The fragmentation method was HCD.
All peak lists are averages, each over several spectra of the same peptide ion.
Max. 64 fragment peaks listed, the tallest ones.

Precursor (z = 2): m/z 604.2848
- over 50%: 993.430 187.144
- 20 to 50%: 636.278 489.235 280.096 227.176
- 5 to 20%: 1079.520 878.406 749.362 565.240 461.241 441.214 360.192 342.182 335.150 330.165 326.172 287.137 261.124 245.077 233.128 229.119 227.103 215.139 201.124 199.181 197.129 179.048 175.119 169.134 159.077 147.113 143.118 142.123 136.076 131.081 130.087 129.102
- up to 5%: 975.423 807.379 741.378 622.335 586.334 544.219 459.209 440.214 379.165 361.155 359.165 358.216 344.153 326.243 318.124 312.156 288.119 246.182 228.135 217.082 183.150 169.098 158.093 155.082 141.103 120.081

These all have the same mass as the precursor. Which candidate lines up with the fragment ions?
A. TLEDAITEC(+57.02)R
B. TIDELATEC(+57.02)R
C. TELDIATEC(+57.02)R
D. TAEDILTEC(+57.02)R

The answer is B. Matches (b and y ions) = 7 for A, 10 for B, 7 for C and 3 for D.

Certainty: 99%
Fragment ions: 158.09: y1-NH3; 175.12: y1; 187.14: a2; 197.13: b2-H2O; 201.12: int. ID-CO; 215.14: b2; 217.08: int. DE-CO; 229.12: int. ID; 245.08: int. DE; 312.16: b3-H2O; 318.12: y2-NH3; 330.17: b3; 335.15: y2; 459.21: b4; 565.24: y4; 636.28: y5; 749.36: y6; 878.41: y7; 975.42: y8-H2O; 993.43: y8